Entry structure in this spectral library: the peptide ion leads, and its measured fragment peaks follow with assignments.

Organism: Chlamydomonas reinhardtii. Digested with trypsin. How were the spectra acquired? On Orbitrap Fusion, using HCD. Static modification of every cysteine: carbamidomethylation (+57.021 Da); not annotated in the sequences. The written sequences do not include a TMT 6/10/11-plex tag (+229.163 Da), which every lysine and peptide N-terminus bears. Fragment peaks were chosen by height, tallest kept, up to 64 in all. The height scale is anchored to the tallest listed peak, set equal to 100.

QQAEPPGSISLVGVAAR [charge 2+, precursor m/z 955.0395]
106.113 6
106.122 4
106.168 3
106.177 2
135.964 3
138.054 4
163.059 2
173.475 11
175.119 7 y1
204.087 4
230.171 13 tag ion
240.170 5
268.165 3
317.194 3 y3
330.233 5 a1
358.228 17 b1
369.213 2
376.276 5
433.299 4
458.291 3 a2
473.276 2
486.288 17 b2
529.328 6 a3
539.286 3 internal-PPGSIS
555.282 5
557.325 18 b3
572.351 2 y6
603.823 2
612.359 6 y13++
658.371 13 a4
686.368 75 b4
748.449 3
772.468 3 y8
783.418 4 b5
835.399 2
861.520 3
922.989 3
932.561 3
934.013 2
940.039 3
946.032 12 parent-H2O++
946.527 19 parent-NH3++
1024.526 2 b8
1029.607 3 y11
1126.654 12 y12
1154.580 3
1186.668 4
1187.648 2
1205.702 3 y13-H2O
1206.684 6 y13-NH3
1207.659 2
1223.712 100 y13
1257.699 4
1315.646 3
1334.736 3 y14-H2O
1337.736 3 b11
1338.719 2
1352.752 10 y14
1423.796 9 y15
1436.782 2 b12
1534.801 2
1551.850 8 y16
1751.954 2
1753.951 3
Posterior probability: 99%

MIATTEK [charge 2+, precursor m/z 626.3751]
136.076 9
173.149 2
173.470 6
175.120 6
230.170 32 tag ion
248.181 3
301.206 3
329.240 4
333.216 5 a1
357.694 5
361.211 13 b1
376.276 16 y1
393.212 4
427.726 3
433.298 2
446.298 3 a2
456.234 4
474.294 8 b2
486.304 9
505.317 4 y2
534.347 5
540.334 3
545.333 8 b3
568.343 2
572.351 2
576.338 3
593.768 2
593.883 100
604.358 7
605.009 3
605.343 2
606.364 5 y3
616.855 3
617.358 5 parent-H2O++
618.374 4
646.382 5 b4
647.429 4
650.376 5
707.412 8 y4
714.382 5
723.391 3
778.450 16 y5
803.509 3
876.478 5 b6
886.562 3
891.536 15 y6
894.484 3
895.471 3
923.456 2
929.481 4
972.513 2
1000.511 6
1005.563 2
1022.565 8
1023.585 4
1029.630 5
1032.656 10
1033.641 4
1071.546 6
1078.600 2
1079.562 3
1093.604 4
1094.610 27
1096.625 47
Posterior probability: 99%

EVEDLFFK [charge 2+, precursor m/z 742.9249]
173.149 5
173.464 5
176.160 6
230.171 54 tag ion
330.235 3
331.218 13 a1
358.229 11
359.213 37 b1
367.270 18
376.276 29 y1
430.286 6 a2
458.281 17 b2
485.203 3
506.320 3 y2-NH3
521.295 3
523.345 27 y2
576.405 4
578.323 6
587.328 20 b3
647.911 8
670.415 32 y3
691.403 10
701.354 5
702.352 81 b4
733.545 5
733.921 16 parent-H2O++
737.448 5
768.978 5
783.499 57 y4
787.446 4 a5
804.480 8
815.435 38 b5
848.563 5
854.031 8
898.525 21 y5
926.544 3
933.530 13
934.522 11
935.557 17
962.507 36 b6
999.596 6
1009.553 3 y6-H2O
1011.631 6
1026.601 7
1027.575 30 y6
1028.101 5
1035.107 4
1035.607 38
1046.608 5
1081.574 5 a7
1103.633 7
1109.578 19 b7
1126.633 31 y7
1128.586 4
1181.740 7
1255.677 16
1256.665 8
1309.698 8
1312.699 5
1326.721 4
1327.714 100
1329.727 55
1330.726 56
1494.809 4
Posterior probability: 99%

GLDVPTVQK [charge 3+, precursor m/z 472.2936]
171.113 6 internal-PT-CO
172.097 9
173.128 2
173.468 2
181.097 9 internal-PT-H2O
183.113 4
199.108 5 internal-PT
200.092 10
230.170 10 tag ion
237.168 3
243.666 4
244.158 5 y2-NH3++
252.171 3
255.145 4
263.139 2
271.129 4
272.172 3
280.164 2
354.167 4
376.276 39 y1
400.276 3 b2
401.254 4 y5++
433.272 5
447.314 8
474.334 4
485.331 4
486.326 6 y2-H2O
487.308 16 a3
503.335 3
504.335 60 y2
514.303 4
515.303 100 b3
521.292 2
560.407 4
571.357 11
574.324 3
584.402 2
585.395 2 y3-H2O
586.377 8 y3-NH3
603.404 23 y3
606.325 3
606.821 3
613.371 3
614.372 74 b4
653.381 3
655.361 5
672.406 11
681.376 4
686.444 2 y4-H2O
687.436 2
697.409 2
704.452 13 y4
711.420 3 b5
714.437 12
725.431 4
726.402 7
743.442 12
768.447 4
783.497 3 y5-H2O
784.480 4 y5-NH3
794.463 21 b6-H2O
801.502 3 y5
812.473 16 b6
839.488 3
Posterior probability: 99%

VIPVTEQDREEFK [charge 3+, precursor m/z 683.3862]
136.076 11
173.463 7
173.483 7
175.119 6
176.160 5
230.170 42 tag ion
301.244 16 a1
329.239 42 b1
343.255 4
355.069 5
359.030 8
376.275 14 y1
414.329 9 a2
442.324 53 b2
469.270 28 y5++
523.347 14 y2
531.293 4
588.358 5
590.810 16 y7++
634.363 5 b9++
638.455 13 b4
639.450 4
650.896 8
651.420 11
652.389 9 y3
659.394 8
668.715 8
677.382 8 parent-H2O+++
739.497 6 b5
760.436 8
763.422 9 y4-H2O
781.426 14 y4
783.412 5
795.411 5 y11-NH3++
803.417 4
803.919 75 y11++
817.461 10
845.951 6
860.461 38 y12++
868.540 10 b6
910.002 15
910.492 17
921.422 5
937.008 6
937.508 9
937.997 7
945.527 4
946.015 73
947.519 100
1001.546 6
1035.529 7 y6-NH3
1111.617 10 b8
1136.582 4
1163.591 4 y7-NH3
1207.598 6
1208.603 10
1210.629 13
1211.604 6
1410.707 4 y9
1449.704 10
1452.710 10
1606.834 5 y11
1739.908 4
1933.509 5
Posterior probability: 99%